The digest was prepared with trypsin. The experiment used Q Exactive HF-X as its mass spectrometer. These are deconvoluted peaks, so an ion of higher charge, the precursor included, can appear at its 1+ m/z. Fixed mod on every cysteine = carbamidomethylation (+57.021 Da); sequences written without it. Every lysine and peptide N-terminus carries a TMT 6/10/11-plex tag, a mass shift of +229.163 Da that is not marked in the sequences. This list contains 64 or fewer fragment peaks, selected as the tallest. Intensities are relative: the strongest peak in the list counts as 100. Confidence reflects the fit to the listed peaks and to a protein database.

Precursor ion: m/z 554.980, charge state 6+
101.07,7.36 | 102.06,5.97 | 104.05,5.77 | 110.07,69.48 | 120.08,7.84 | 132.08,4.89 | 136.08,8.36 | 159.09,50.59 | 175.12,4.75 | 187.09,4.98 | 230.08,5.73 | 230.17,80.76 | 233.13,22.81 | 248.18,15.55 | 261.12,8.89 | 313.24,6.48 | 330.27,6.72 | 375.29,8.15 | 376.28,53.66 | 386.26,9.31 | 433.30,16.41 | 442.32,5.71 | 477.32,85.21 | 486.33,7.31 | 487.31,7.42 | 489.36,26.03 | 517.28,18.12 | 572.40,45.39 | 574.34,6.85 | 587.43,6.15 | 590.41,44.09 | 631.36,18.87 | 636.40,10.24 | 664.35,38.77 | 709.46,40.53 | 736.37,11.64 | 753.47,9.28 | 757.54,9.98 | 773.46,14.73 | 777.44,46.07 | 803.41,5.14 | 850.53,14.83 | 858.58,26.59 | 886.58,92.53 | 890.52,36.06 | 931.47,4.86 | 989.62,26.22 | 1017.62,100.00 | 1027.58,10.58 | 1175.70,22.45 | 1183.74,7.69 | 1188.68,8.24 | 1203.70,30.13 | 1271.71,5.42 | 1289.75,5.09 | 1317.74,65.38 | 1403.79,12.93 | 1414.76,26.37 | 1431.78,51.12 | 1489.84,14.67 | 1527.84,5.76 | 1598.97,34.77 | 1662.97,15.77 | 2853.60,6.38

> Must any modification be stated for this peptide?
No, there is none to report.

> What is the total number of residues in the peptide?
Residue count: 20.

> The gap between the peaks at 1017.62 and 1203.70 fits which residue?
Taking the difference yields 186.08, in agreement with tryptophan (W), residue mass 186.08.

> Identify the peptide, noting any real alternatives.
  KLGEMWNNLNDSEKQPYITK, 99%

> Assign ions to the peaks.
ion	m/z
imm. Q	101.07
imm. E	102.06
imm. M	104.05
imm. Y	136.08
imm. W	159.09
int ND	230.08
intact tag	230.17
int PY-CO	233.13
int PY	261.12
y1	376.28
y2	477.32
int KQ	486.33
int EK	487.31
y3-H2O	572.40
int SEK	574.34
b1	587.43
y3	590.41
y4	753.47
b3	757.54
y5	850.53
a4	858.58
b4	886.58
a5	989.62
b5	1017.62
a6	1175.70
b6	1203.70
a7	1289.75
b7	1317.74
a8	1403.79
b8-NH3	1414.76
b8	1431.78
b9-NH3	1527.84

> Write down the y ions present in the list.
y1, y2, y3, y4 and y5.